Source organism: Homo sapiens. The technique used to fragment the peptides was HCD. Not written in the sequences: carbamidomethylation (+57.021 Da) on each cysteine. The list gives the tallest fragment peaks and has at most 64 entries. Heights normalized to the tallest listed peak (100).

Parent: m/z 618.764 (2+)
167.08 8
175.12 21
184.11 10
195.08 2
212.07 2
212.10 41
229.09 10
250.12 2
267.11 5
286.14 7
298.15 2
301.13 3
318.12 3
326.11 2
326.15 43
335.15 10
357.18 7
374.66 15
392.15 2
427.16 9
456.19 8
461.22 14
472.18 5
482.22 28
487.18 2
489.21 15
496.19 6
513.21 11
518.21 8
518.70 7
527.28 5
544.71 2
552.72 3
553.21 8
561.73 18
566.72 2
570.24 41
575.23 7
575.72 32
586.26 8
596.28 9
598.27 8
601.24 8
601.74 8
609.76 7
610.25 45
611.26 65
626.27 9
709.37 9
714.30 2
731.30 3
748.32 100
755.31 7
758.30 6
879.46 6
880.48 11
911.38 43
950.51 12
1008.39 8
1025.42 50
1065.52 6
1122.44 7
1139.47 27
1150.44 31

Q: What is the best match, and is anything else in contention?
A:
1. PNNYHEFCR (99%)

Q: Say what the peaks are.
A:
175.12,y1+
184.11,a2+
195.08,b2-NH3+
212.10,b2+
229.09,int NN
267.11,int HE
298.15,a3+
301.13,int YH
318.12,y2-NH3+
326.15,b3+
335.15,y2+
374.66,y5++
392.15,int NNY
456.19,y6++
461.22,a4+
472.18,b4-NH3+
482.22,y3+
489.21,b4+
513.21,y7++
561.73,y8-NH3++
570.24,y8++
598.27,a5+
609.76,parent-H2O++
610.25,parent-NH3++
611.26,y4+
626.27,b5+
731.30,y5-NH3+
748.32,y5+
755.31,b6+
911.38,y6+
1008.39,y7-NH3+
1025.42,y7+
1122.44,y8-NH3+
1139.47,y8+